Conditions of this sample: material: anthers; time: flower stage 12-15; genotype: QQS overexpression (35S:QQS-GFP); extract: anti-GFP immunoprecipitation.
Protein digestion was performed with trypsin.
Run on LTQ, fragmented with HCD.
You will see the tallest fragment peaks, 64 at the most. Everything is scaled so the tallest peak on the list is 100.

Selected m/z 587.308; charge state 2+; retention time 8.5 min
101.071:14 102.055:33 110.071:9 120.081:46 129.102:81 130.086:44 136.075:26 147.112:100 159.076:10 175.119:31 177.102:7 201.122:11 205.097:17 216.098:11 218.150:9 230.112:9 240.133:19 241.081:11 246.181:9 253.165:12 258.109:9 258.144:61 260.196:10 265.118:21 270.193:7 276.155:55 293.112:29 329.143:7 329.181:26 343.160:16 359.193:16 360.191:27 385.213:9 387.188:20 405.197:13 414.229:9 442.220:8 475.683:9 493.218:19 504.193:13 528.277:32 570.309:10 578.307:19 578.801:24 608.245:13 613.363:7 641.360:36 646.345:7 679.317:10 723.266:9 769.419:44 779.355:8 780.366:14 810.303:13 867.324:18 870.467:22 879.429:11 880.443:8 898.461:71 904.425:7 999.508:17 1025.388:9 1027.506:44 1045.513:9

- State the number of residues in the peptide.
  9 residues.

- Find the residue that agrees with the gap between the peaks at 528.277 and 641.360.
  Gap: 113.083 | Match: leucine or isoleucine (L/I) | Residue mass: 113.084

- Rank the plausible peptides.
  IREEIQEEK (0.99)

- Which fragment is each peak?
  147.11 (y1), 276.16 (y2), 405.20 (y3), 646.35 (y5), 904.43 (y7), 270.19 (b2), 528.28 (b4), 641.36 (b5), 769.42 (b6), 385.21 (b6²⁺), 898.46 (b7), 1027.51 (b8), 129.10 (y1-H2O), 130.09 (y1-NH3), 258.14 (y2-H2O), 387.19 (y3-H2O), 253.17 (b2-NH3), 880.44 (b7-H2O), 613.36 (a5), 870.47 (a7), 999.51 (a8), 578.31 (precursor-H2O²⁺), 578.80 (precursor-NH3²⁺), 230.11 (QE-CO internal), 258.11 (QE internal), 101.07 (imm. Q), 102.06 (imm. E)

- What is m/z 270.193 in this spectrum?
  Peak m/z 270.193 -> b2: the first 2 residues (IR), charge 1+.

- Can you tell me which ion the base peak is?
  The annotation at m/z 147.112 is y1, which stands for the last residue (K), charge 1+.

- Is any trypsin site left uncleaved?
  No cut occurred after R2, so the count is 1.

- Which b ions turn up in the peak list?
  b2, b4, b5, b6, b7 and b8.